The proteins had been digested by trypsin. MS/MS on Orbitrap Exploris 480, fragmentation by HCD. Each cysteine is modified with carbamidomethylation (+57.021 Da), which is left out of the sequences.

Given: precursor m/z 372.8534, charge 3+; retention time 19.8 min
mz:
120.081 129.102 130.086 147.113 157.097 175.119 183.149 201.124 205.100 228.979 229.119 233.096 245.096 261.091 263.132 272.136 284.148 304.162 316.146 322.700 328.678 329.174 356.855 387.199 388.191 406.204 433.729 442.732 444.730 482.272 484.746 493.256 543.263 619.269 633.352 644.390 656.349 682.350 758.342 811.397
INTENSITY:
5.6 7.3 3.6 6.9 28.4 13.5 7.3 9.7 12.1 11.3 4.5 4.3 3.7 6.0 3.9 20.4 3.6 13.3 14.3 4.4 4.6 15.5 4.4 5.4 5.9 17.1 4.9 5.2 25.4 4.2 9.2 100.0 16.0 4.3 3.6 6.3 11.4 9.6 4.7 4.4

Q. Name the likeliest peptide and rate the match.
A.
* TMEVIHSGSR (prob. 0.99)

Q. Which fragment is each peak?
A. y1+ 175.119 | a2+ 205.100 | b2+ 233.096 | y5-H2O++ 263.132 | y5++ 272.136 | y6++ 328.678 | y4-H2O+ 388.191 | y4+ 406.204 | y8-H2O++ 433.729 | y8++ 442.732 | y5+ 543.263 | y6+ 656.349

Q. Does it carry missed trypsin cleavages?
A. There are none.

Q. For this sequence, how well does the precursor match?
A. The theoretical m/z is 372.8537, which gives an error of -0.9 ppm.